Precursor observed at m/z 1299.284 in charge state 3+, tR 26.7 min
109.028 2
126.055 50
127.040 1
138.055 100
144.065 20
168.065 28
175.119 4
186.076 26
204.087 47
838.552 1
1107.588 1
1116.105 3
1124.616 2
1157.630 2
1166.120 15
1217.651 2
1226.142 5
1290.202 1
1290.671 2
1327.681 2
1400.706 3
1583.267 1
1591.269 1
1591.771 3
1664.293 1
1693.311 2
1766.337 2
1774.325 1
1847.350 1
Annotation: nothing assigned
Interpretation: none found

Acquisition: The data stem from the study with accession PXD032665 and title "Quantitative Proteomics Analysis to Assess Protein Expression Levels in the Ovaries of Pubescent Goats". Sample from Capra hircus. Digested with trypsin. What were the spectra measured on? Q Exactive HF.